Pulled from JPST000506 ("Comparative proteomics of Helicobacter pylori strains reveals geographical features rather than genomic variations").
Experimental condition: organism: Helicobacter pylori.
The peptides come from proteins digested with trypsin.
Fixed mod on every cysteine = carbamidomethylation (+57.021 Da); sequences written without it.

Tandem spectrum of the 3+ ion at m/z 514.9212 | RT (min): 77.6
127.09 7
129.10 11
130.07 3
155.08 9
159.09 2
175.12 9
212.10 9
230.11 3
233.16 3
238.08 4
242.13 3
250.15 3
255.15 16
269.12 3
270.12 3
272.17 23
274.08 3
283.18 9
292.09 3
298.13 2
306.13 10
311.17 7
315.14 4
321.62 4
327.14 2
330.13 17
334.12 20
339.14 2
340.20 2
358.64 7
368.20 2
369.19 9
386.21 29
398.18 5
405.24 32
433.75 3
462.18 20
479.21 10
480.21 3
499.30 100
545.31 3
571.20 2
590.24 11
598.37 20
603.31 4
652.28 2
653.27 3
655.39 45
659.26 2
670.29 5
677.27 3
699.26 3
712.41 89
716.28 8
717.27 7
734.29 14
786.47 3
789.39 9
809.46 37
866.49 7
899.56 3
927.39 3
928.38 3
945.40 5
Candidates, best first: {"M[Oxidation]WQQSGPGGVINPR": 0.99}
Matched intensity: 80%
Species: Helicobacter pylori
Precursor neutral mass: 1541.742 Da
Residues the ladder does not order: M1-W2
Peak identities:
mz,ion
127.09,internal GP-CO
155.08,internal GP
159.09,imm(W)
175.12,y1
212.10,internal NP
250.15,y4^2
255.15,y2-NH3
269.12,internal GPGG
270.12,b2-CH4SO
272.17,y2
306.13,a2
311.17,internal PGGV
315.14,internal WQ
334.12,b2
369.19,y3-NH3
386.21,y3
398.18,b3-CH4SO
405.24,y8^2
433.75,y9^2
462.18,b3
499.30,y4
590.24,b4
598.37,y5
655.39,y6
659.26,b5-H2O
670.29,b6-CH4SO
677.27,b5
712.41,y7
716.28,b6-H2O
734.29,b6
809.46,y8
866.49,y9